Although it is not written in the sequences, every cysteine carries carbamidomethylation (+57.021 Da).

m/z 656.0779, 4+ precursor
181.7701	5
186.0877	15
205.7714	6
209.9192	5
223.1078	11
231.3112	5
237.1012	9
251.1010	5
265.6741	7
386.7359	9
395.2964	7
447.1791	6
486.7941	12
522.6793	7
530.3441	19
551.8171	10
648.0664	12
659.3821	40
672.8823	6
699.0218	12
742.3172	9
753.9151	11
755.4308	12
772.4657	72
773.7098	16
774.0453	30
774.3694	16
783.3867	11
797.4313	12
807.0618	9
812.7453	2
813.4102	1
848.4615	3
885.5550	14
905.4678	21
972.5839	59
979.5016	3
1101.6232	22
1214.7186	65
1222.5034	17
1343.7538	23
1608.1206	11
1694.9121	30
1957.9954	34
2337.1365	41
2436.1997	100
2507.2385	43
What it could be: {"NAVENHFDTSYELESLLEQRVK": 0.99}
Calculated mass: 2620.2769 Da | Precursor error: +2.1 ppm | Precursor neutral mass: 2620.282 Da | Residues the ladder does not order: E4-F7, Q19-K22
Fragment matches: {"y4": 530.3441, "y4++": 265.6741, "y5": 659.3821, "y6": 772.4657, "y6++": 386.7359, "y7": 885.5550, "y8": 972.5839, "y8++": 486.7941, "y9": 1101.6232, "y10": 1214.7186, "y11": 1343.7538, "y12++": 753.9151, "y13++": 797.4313, "y14": 1694.9121, "y15++": 905.4678, "y19": 2337.1365, "y20": 2436.1997, "y20+++": 812.7453, "y21": 2507.2385, "b2": 186.0877, "y6-NH3": 755.4308, "internal-SY-CO": 223.1078, "internal-SY": 251.1010}

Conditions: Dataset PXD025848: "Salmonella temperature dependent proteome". organism=Salmonella enterica subsp. enterica serovar Typhimurium str. 14028S. Sample conditions: strain: 14028s (NCTC 12023); genotype: wild type; material: whole cell lysate; treatment: growth temperature 20 °C; medium: LB medium. The sample was digested using trypsin. Data acquired on Q Exactive.